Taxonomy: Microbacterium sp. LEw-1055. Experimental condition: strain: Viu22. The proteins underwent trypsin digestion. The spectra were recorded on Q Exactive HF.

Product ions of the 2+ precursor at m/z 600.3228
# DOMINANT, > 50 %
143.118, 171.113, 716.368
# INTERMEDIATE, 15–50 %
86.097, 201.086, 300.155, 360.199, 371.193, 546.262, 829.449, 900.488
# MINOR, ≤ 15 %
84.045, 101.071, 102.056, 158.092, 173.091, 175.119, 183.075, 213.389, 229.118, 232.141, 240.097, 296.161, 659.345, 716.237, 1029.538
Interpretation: AVEALGLGEQGR (prob. 0.99)
Chemical formula: C50H86N16O18 | Precursor error: +0.4 ppm | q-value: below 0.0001 | Observed mass: 1198.631 Da | Order not shown by the fragments: A1-V2, G8-E9
Interpreted peaks: 84.045 -> E-H2O immonium | 86.097 -> L/I immonium | 101.071 -> Q immonium | 102.056 -> E immonium | 143.118 -> a2+ | 158.092 -> y1-NH3+ | 171.113 -> b2+ | 173.091 -> int. EA-CO | 175.119 -> y1+ | 183.075 -> int. EA-H2O | 201.086 -> int. EA | 229.118 -> int. VE | 232.141 -> y2+ | 300.155 -> b3+ | 360.199 -> y3+ | 371.193 -> b4+ | 546.262 -> y5+ | 659.345 -> y6+ | 716.368 -> y7+ | 829.449 -> y8+ | 900.488 -> y9+ | 1029.538 -> y10+